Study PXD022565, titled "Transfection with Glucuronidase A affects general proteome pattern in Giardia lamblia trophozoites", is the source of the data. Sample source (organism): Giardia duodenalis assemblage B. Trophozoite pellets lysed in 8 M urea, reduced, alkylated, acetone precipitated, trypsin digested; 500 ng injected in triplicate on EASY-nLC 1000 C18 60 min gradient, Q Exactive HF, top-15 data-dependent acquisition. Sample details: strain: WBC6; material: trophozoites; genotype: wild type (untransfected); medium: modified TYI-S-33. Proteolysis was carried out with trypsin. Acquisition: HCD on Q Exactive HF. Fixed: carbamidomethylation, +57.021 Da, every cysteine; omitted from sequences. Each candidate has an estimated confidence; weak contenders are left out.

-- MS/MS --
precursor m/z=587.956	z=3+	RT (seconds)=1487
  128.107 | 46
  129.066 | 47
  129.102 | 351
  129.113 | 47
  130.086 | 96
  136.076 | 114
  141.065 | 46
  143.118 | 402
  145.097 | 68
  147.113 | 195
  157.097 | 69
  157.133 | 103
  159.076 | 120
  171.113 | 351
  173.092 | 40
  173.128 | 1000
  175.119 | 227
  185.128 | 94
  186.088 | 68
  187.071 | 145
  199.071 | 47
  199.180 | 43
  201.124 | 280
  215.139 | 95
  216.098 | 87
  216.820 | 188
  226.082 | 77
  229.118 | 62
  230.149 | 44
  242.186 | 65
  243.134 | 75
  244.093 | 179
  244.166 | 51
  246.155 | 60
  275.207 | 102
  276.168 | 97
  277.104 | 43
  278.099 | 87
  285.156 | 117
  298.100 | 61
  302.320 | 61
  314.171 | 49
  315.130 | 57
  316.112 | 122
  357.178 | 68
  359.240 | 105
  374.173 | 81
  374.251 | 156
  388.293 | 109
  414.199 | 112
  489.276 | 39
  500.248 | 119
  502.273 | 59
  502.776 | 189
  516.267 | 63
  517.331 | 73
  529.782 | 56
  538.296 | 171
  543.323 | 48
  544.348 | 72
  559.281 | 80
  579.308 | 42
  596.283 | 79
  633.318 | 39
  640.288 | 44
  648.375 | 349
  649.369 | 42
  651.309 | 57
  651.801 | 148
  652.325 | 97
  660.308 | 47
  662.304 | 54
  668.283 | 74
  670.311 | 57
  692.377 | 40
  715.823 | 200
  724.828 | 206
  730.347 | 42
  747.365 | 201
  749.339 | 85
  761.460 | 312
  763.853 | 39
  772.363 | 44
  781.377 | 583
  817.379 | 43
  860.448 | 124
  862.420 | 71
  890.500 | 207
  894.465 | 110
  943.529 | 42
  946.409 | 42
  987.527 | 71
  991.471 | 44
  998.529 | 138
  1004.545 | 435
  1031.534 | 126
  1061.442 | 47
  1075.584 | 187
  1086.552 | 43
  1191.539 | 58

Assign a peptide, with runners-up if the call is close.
{"SIIEQCHIEYDKAR": "secure, 99%"}

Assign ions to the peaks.
immonium R at 129.11, immonium Y at 136.08, a2 at 173.13, y1 at 175.12, b2 at 201.12, y2 at 246.16, y3 at 374.25, y4 at 489.28, y8^2+ at 516.27, y9^2+ at 596.28, y10-18^2+ at 651.31, y10-17^2+ at 651.80, y10^2+ at 660.31, y11-18^2+ at 715.82, y11^2+ at 724.83, y12-18^2+ at 772.36, y6 at 781.38, y7 at 894.47, y8 at 1031.53, y9 at 1191.54
Apparently also in the isolation window: VANEIMELKK [z=2] - y1 at 147.11, b2 at 171.11, y2 at 275.21, b3 at 285.16, y3 at 388.29, b4 at 414.20, y4 at 517.33, y5 at 648.38, y6 at 761.46, y7 at 890.50, y8 at 1004.55, y9 at 1075.58